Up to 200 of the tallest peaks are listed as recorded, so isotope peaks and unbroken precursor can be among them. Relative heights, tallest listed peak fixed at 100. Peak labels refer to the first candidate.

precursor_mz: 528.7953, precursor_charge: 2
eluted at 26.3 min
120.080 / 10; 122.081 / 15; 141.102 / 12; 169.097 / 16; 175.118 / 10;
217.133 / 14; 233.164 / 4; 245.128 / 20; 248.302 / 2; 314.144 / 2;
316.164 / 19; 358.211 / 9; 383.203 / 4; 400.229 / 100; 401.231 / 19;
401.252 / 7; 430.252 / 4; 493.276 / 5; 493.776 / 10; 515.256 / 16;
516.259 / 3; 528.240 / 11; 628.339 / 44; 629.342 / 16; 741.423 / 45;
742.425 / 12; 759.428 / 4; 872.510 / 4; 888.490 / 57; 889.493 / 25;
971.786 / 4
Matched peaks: 175.118: y1 | 400.229: y3 | 515.256: y4 | 628.339: y5 | 741.423: y6 | 888.490: y7 | 493.276: y8^2+ | 169.097: b2 | 316.164: b3 | 383.203: y3-NH3 | 141.102: a2 | 217.133: int PF-CO | 245.128: int PF | 358.211: int PFI | 120.080: F immonium | 401.231: y3 isotope | 516.259: y4 isotope | 629.342: y5 isotope | 742.425: y6 isotope | 889.493: y7 isotope
Sequence: APFIIDPQR - 99%
Molecular formula: C49H77N13O13
Bonds covered: 7 of 8
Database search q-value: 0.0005
Protein match: Dynein heavy chain (SS50377_14661, V6LX80)
Measured neutral mass: 1055.576 Da
Order taken from the database: P7-Q8

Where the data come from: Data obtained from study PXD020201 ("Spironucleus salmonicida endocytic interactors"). The sample material stems from Spironucleus salmonicida. Conditions of this sample: extract: native anti-HA co-immunoprecipitation eluate. Protease for the digest: trypsin. The mass spectrometer was Orbitrap Fusion Lumos.